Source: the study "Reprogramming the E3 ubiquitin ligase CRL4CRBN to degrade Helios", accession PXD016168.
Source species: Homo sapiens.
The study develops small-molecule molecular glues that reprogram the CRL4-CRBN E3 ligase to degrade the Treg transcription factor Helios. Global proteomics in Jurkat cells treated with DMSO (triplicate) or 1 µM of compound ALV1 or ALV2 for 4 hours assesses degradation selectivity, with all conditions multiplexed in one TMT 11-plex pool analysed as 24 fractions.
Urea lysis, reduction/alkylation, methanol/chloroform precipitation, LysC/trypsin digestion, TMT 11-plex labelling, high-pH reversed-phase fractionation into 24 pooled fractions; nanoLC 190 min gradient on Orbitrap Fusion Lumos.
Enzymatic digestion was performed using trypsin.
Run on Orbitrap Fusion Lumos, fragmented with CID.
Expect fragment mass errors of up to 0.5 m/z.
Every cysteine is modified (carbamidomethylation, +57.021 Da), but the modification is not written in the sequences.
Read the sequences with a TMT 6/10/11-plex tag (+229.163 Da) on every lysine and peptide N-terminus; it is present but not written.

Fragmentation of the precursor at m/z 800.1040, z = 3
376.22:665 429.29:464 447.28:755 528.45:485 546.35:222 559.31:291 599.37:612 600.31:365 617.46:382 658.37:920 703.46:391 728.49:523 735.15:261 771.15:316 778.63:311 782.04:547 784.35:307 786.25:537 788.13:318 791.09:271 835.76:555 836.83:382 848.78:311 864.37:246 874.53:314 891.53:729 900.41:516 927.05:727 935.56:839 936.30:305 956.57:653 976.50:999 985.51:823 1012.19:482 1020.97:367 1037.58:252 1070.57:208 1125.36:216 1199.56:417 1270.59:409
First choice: DTLVQGLNEAGDDLE(-h2o)AVAK (moderate, 75%); else DTLVQGLNEAGD(-h2o)DLEAVAK (very low, 5%)
Assignments, assuming the first:
y1 376.22
y2-H2O 429.29
y2 447.28
y3 546.35
b3 559.31
y4-H2O 599.37
y4 617.46
b4 658.37
y5 728.49
y13^2 778.63
b5 786.25
b14^2 835.76
b15^2 891.53
b16^2 927.05
y7 or b7 956.57
b17^2 976.50
b18^2 1012.19
b8 1070.57
y10 or b9 1199.56
b10 1270.59